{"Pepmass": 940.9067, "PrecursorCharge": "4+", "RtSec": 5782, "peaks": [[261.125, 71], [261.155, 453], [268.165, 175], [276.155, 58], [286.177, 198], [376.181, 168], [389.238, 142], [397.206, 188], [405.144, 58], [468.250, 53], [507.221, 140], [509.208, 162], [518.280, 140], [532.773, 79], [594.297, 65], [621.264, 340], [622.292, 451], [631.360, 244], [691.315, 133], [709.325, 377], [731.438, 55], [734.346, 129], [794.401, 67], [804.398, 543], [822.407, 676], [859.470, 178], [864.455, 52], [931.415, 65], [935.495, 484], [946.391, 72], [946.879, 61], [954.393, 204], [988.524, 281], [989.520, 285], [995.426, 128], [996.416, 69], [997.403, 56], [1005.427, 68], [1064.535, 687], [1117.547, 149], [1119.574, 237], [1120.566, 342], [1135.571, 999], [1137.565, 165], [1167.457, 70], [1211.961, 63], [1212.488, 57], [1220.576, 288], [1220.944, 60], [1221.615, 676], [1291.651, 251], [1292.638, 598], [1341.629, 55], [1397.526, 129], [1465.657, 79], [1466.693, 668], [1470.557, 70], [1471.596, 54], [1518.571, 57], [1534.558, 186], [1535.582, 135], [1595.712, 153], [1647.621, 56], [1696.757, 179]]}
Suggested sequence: AANDHLSILEAWSDNDTPYLHDDGDNM(ox)INMDNK
Est. probability: 99%
Modifications: oxidation on M27 | Precursor error: -2.0 ppm | Matched intensity: 48% | Backbone bonds with an ion: 15 of 32 | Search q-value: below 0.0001 | From protein: Glucosyltransferase-I (gtfB, P08987) | Protein positions: 480-512 | Residues whose order the peaks leave open: A1-H5, W12-T17, P18-H21, D22-D25, N26-M27, N32-K33
Fragment assignments: 261.125 internal M(ox)I | 261.155 y2 | 376.181 y3 | 468.250 b9^2+ | 507.221 y4 | 509.208 b5 | 532.773 b10^2+ | 594.297 a6 | 621.264 y5 | 622.292 b6 | 691.315 b7-H2O | 709.325 b7 | 734.346 y6 | 804.398 b8-H2O | 822.407 b8 | 935.495 b9 | 954.393 y16^2+ | 995.426 y8 | 1064.535 b10 | 1135.571 b11 | 1211.961 y21-NH3^2+ | 1397.526 y12

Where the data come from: The sample was obtained from Streptococcus mutans serotype C. Experimental condition: material: cytoplasmic membrane; medium: Terleckyj defined medium; genotype: srtA deletion. Protein digestion was performed with trypsin. MS instrument: Q Exactive HF.